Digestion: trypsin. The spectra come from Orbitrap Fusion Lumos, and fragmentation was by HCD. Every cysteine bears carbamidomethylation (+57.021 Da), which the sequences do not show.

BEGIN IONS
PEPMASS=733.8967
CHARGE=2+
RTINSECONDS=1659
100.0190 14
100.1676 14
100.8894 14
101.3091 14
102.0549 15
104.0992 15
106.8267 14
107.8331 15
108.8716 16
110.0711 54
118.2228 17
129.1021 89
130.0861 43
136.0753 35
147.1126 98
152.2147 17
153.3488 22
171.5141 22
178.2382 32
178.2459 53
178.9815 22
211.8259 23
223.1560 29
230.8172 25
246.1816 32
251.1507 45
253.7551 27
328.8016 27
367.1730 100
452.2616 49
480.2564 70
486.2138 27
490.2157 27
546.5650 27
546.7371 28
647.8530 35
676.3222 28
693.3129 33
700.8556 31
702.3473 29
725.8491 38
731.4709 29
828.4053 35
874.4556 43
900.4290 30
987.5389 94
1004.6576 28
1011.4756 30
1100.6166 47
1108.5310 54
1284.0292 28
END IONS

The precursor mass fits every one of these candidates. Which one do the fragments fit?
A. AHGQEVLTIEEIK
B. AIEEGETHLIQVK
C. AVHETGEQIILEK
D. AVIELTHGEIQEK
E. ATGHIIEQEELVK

Candidate E, ATGHIIEQEELVK.

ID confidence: 99%
Annotation:
* 367.1730 = b4
* 147.1126 = y1
* 987.5389 = y8
* 129.1021 = y1-H2O
* 480.2564 = b5
* 110.0711 = imm. H
* 1108.5310 = b10
* 452.2616 = a5
* 1100.6166 = y9
* 130.0861 = y1-NH3
* 874.4556 = y7
* 647.8530 = y11^2
* 246.1816 = y2
* 102.0549 = imm. E